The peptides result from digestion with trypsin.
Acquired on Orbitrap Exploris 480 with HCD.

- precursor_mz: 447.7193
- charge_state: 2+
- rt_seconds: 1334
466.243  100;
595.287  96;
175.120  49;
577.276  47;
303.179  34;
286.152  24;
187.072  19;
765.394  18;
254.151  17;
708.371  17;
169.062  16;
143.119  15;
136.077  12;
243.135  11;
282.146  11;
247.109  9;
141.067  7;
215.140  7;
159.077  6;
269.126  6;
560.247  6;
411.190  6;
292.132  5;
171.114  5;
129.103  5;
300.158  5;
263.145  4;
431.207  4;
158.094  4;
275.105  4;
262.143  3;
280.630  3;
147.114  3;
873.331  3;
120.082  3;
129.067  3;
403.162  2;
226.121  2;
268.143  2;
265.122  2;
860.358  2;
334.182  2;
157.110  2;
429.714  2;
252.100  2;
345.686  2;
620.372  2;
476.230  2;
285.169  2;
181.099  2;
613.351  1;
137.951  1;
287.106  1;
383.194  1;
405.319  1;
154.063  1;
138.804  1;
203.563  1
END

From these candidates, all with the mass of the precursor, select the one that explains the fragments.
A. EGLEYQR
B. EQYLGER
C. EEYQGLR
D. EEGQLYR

Answer: A

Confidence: high
Ions assigned: 175.120 is y1; 303.179 is y2; 466.243 is y3; 595.287 is y4; 708.371 is y5; 765.394 is y6; 187.072 is b2; 300.158 is b3; 157.110 is y1-H2O; 158.094 is y1-NH3; 285.169 is y2-H2O; 286.152 is y2-NH3; 577.276 is y4-H2O; 345.686 is y5-H2O^2; 169.062 is b2-H2O; 282.146 is b3-H2O; 411.190 is b4-H2O; 159.077 is a2; 143.119 is GL-CO internal; 171.114 is GL internal; 215.140 is LE-CO internal; 243.135 is LE internal; 292.132 is YQ internal; 136.077 is Y immonium